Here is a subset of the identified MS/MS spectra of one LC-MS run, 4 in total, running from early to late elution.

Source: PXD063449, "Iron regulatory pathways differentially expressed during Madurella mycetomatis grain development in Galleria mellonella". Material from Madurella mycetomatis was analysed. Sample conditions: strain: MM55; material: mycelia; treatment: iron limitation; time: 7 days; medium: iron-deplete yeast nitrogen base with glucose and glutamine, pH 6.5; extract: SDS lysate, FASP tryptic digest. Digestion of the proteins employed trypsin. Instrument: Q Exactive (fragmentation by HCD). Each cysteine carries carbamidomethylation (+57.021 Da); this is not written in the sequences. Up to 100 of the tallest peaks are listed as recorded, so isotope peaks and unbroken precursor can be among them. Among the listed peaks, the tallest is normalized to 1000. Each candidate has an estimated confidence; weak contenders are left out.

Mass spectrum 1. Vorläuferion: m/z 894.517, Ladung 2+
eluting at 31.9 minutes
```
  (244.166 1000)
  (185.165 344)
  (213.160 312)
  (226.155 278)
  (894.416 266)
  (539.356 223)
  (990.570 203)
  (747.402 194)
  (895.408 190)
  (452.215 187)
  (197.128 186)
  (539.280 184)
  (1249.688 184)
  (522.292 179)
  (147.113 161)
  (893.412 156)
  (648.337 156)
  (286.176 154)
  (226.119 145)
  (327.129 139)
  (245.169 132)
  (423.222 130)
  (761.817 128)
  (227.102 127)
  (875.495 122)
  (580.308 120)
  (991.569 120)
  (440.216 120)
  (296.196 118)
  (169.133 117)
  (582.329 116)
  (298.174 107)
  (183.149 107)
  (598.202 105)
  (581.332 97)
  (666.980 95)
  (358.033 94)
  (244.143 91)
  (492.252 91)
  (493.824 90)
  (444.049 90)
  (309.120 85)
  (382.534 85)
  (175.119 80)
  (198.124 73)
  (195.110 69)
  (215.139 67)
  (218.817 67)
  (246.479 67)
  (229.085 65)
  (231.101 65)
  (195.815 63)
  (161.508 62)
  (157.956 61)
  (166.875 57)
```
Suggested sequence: LVADGTIKPQPEPVVPK
P(correct): 0.90
Precursor neutral mass: 1787.019 Da
Peak assignments:
* 147.113 = y1
* 185.165 = a2
* 213.160 = b2
* 226.155 = y2-H2O
* 244.166 = y2
* 245.169 = y2 iso1
* 296.196 = int PVV
* 423.222 = int PEPV
* 452.215 = int PQPE
* 522.292 = int PEPVV
* 539.280 = b6-H2O
* 539.356 = y5
* 648.337 = int PQPEPV
* 875.495 = y8-H2O
* 990.570 = y9
* 991.569 = y9 iso1
* 1249.688 = b12

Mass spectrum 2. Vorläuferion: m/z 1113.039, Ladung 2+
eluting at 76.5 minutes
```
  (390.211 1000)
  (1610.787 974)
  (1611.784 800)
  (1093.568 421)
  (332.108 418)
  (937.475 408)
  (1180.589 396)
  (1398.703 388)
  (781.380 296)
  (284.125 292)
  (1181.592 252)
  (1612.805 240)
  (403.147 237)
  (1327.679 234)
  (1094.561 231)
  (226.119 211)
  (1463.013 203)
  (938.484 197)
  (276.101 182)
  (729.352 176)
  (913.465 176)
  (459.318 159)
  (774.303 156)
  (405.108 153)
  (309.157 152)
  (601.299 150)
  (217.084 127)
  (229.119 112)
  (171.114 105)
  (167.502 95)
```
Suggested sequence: VASEDLPDAFSGVGVYIDAGSR
P(correct): 0.90
Precursor neutral mass: 2224.063 Da
Peak assignments:
* 171.114 = b2
* 217.084 = int SE
* 229.119 = int DL
* 284.125 = int PDA
* 332.108 = int SED
* 390.211 = y4
* 403.147 = int ASED
* 601.299 = y6-NH3
* 781.380 = y7
* 937.475 = y9
* 938.484 = y9 iso1
* 1093.568 = y11
* 1180.589 = y12
* 1181.592 = y12 iso1
* 1327.679 = y13
* 1398.703 = y14
* 1610.787 = y16
* 1611.784 = y16 iso1

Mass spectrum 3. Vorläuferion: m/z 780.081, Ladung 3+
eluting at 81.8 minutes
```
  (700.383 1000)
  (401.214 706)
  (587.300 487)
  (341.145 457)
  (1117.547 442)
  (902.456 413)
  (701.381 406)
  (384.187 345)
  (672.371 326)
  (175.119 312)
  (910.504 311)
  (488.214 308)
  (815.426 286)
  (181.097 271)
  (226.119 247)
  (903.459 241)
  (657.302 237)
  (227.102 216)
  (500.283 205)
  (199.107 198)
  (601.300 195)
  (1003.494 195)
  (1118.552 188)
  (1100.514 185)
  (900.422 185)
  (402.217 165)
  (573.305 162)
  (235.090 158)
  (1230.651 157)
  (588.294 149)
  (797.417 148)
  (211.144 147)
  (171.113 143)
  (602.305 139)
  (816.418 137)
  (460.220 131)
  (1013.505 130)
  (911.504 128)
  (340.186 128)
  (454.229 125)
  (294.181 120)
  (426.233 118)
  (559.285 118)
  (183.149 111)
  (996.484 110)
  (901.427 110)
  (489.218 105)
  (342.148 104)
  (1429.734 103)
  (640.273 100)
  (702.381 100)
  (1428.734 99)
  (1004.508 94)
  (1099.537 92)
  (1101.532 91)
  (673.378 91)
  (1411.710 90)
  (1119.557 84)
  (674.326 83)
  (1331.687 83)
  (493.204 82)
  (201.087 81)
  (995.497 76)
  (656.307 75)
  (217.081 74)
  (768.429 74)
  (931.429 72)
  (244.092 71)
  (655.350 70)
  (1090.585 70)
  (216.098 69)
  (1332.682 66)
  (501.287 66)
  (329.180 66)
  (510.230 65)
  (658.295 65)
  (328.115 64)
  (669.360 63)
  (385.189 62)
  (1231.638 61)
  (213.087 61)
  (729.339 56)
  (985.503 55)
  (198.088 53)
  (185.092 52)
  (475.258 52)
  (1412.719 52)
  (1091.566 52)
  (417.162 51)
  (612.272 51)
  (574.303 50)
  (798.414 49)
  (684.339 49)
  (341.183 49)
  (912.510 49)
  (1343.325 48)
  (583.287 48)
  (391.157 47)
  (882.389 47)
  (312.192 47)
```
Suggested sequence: LPQDFVPIPTLNTSDLSVPER
P(correct): 0.99
Precursor neutral mass: 2337.221 Da
Peak assignments:
* 175.119 = y1
* 183.149 = a2
* 211.144 = b2
* 294.181 = int IPT-H2O
* 312.192 = int IPT
* 329.180 = int TLN
* 341.145 = int PQD
* 342.148 = int PQD iso1
* 384.187 = y3-NH3
* 385.189 = y3-NH3 iso1
* 401.214 = y3
* 402.217 = y3 iso1
* 426.233 = a4
* 454.229 = b4
* 488.214 = int PQDF
* 489.218 = int PQDF iso1
* 500.283 = y4
* 501.287 = y4 iso1
* 573.305 = a5
* 574.303 = a5 iso1
* 583.287 = b5-H2O
* 601.300 = b5
* 602.305 = b5 iso1
* 684.339 = int PQDFVP
* 797.417 = b7
* 798.414 = b7 iso1
* 815.426 = y7
* 902.456 = y8
* 903.459 = y8 iso1
* 910.504 = b8
* 911.504 = b8 iso1
* 912.510 = b8 iso2
* 985.503 = y9-H2O
* 1003.494 = y9
* 1090.585 = b10-H2O
* 1091.566 = b10-NH3
* 1099.537 = y10-H2O
* 1100.514 = y10-NH3
* 1117.547 = y10
* 1118.552 = y10 iso1
* 1119.557 = y10 iso2
* 1331.687 = y12
* 1332.682 = y12 iso1
* 1411.710 = y13-NH3
* 1412.719 = y13-NH3 iso1
* 1428.734 = y13
* 1429.734 = y13 iso1

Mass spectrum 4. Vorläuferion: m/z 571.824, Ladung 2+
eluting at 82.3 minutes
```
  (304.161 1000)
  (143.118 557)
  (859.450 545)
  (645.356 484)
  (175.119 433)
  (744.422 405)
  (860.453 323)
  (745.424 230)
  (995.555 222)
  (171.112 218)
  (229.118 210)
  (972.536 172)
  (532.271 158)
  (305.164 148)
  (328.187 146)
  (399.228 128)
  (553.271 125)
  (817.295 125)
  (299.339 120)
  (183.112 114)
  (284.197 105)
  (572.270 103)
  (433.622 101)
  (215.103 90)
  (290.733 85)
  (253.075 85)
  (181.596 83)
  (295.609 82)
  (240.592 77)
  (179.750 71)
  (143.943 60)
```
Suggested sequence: GLLDVILDER
P(correct): 0.99
Precursor neutral mass: 1141.633 Da
Peak assignments:
* 143.118 = a2
* 171.112 = b2
* 175.119 = y1
* 215.103 = int DV
* 229.118 = int LD
* 284.197 = b3
* 304.161 = y2
* 305.164 = y2 iso1
* 328.187 = int LDV
* 532.271 = y4
* 645.356 = y5
* 744.422 = y6
* 745.424 = y6 iso1
* 859.450 = y7
* 860.453 = y7 iso1
* 972.536 = y8